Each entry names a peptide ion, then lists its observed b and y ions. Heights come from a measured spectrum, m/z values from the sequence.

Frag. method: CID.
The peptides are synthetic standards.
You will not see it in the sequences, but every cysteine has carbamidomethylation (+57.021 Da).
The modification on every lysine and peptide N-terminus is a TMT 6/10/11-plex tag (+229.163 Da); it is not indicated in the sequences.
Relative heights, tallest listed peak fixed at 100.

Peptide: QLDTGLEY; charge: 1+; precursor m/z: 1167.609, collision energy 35
358.229 | 8 (b1)
471.313 | 11 (b2)
586.340 | 58 (b3)
687.387 | 14 (b4)
744.409 | 25 (b5)
810.388 | 1 (y7)
857.493 | 51 (b6)
986.536 | 100 (b7)

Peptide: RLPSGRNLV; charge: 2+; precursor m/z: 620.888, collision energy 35
345.213 | 5 (y3)
370.734 | 5 (b5²⁺)
386.271 | 28 (b1)
428.256 | 33 (y8²⁺)
448.785 | 31 (b6²⁺)
499.355 | 21 (b2)
501.314 | 8 (y4)
505.806 | 49 (b7²⁺)
558.336 | 8 (y5)
562.349 | 100 (b8²⁺)
596.408 | 3 (b3)
740.462 | 5 (b5)
742.421 | 31 (y7)
855.505 | 49 (y8)

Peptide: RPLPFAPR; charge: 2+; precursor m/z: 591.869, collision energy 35
175.119 | 2 (y1)
272.172 | 4 (y2)
343.209 | 5 (y3)
347.234 | 1 (b4²⁺)
386.271 | 28 (b1)
420.768 | 5 (b5²⁺)
456.287 | 11 (b6²⁺)
483.324 | 2 (b2)
490.277 | 1 (y4)
504.813 | 10 (b7²⁺)
596.408 | 3 (b3)
693.461 | 1 (b4)
700.414 | 16 (y6)
797.467 | 100 (y7)
840.529 | 6 (b5)
911.566 | 18 (b6)
1008.619 | 10 (b7)

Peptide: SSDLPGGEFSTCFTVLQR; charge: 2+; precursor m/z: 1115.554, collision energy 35
317.202 | 1 (b1)
404.234 | 4 (b2)
416.262 | 2 (y3)
515.330 | 2 (y4)
519.261 | 100 (b3)
616.378 | 3 (y5)
632.345 | 31 (b4)
729.398 | 2 (b5)
763.446 | 4 (y6)
786.419 | 3 (b6)
799.885 | 2 (y14²⁺)
843.441 | 4 (b7)
856.427 | 1 (y15²⁺)
923.477 | 5 (y7)
957.457 | 1 (y17²⁺)
972.484 | 14 (b8)
1024.524 | 5 (y8)
1119.552 | 2 (b9)
1206.584 | 4 (b10)
1258.625 | 14 (y10)
1307.632 | 2 (b11)
1387.667 | 4 (y11)
1444.689 | 5 (y12)
1467.662 | 2 (b12)
1501.710 | 12 (y13)
1598.763 | 76 (y14)
1614.731 | 2 (b13)
1711.847 | 54 (y15)
1715.778 | 3 (b14)
1814.847 | 4 (b15)
1826.874 | 3 (y16)
1913.906 | 4 (y17)
1927.931 | 2 (b16)

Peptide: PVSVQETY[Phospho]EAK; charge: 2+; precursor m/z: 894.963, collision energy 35
327.223 | 2 (b1)
376.276 | 79 (y1)
426.291 | 100 (b2)
447.313 | 77 (y2)
513.323 | 94 (b3)
576.355 | 24 (y3)
589.271 | 2 (y7²⁺)
612.392 | 86 (b4)
638.805 | 1 (y8²⁺)
731.855 | 5 (y10²⁺)
740.450 | 93 (b5)
819.385 | 31 (y4)
869.493 | 82 (b6)
920.433 | 75 (y5)
970.541 | 35 (b7)
1049.475 | 1 (y6)
1177.534 | 4 (y7)
1213.570 | 8 (b8)
1276.602 | 50 (y8)
1342.613 | 52 (b9)
1363.634 | 97 (y9)
1413.650 | 57 (b10)
1462.703 | 21 (y10)

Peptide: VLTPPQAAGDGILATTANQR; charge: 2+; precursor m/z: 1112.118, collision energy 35
329.239 | 8 (b1)
442.323 | 22 (b2)
488.258 | 2 (y4)
543.370 | 53 (b3)
589.305 | 4 (y5)
690.353 | 7 (y6)
761.390 | 10 (y7)
792.410 | 3 (y16²⁺)
840.937 | 56 (y17²⁺)
865.534 | 4 (b6)
874.474 | 11 (y8)
891.461 | 2 (y18²⁺)
936.572 | 5 (b7)
948.003 | 1 (y19²⁺)
987.558 | 1 (y9)
1007.609 | 7 (b8)
1044.580 | 74 (y10)
1064.630 | 2 (b9)
1159.607 | 2 (y11)
1179.657 | 40 (b10)
1216.628 | 11 (y12)
1236.679 | 2 (b11)
1287.665 | 10 (y13)
1349.763 | 7 (b12)
1358.702 | 9 (y14)
1462.847 | 5 (b13)
1486.761 | 2 (y15)
1533.884 | 5 (b14)
1583.814 | 10 (y16)
1634.932 | 2 (b15)
1680.866 | 100 (y17)
1781.914 | 17 (y18)
1894.998 | 13 (y19)

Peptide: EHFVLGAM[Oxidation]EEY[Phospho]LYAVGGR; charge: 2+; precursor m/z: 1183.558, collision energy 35
359.213 | 17 (b1)
388.230 | 6 (y4)
459.267 | 14 (y5)
496.272 | 27 (b2)
554.247 | 3 (y9²⁺)
622.331 | 13 (y6)
630.318 | 1 (b9²⁺)
643.340 | 51 (b3)
692.286 | 3 (y11²⁺)
694.840 | 4 (b10²⁺)
727.805 | 5 (y12²⁺)
735.415 | 15 (y7)
742.409 | 62 (b4)
756.315 | 3 (y13²⁺)
812.857 | 2 (y14²⁺)
816.354 | 6 (b11²⁺)
855.493 | 79 (b5)
862.392 | 4 (y15²⁺)
872.896 | 10 (b12²⁺)
912.514 | 100 (b6)
954.428 | 21 (b13²⁺)
978.444 | 19 (y8)
983.551 | 44 (b7)
989.947 | 9 (b14²⁺)
1004.455 | 23 (y17²⁺)
1067.992 | 12 (b16²⁺)
1096.502 | 17 (b17²⁺)
1107.487 | 23 (y9)
1130.587 | 46 (b8)
1236.530 | 4 (y10)
1259.629 | 12 (b9)
1383.565 | 10 (y11)
1388.672 | 13 (b10)
1454.602 | 10 (y12)
1511.624 | 36 (y13)
1624.708 | 26 (y14)
1631.701 | 7 (b11)
1723.776 | 10 (y15)
1744.786 | 6 (b12)
1870.844 | 6 (y16)
1907.849 | 7 (b13)
1978.886 | 5 (b14)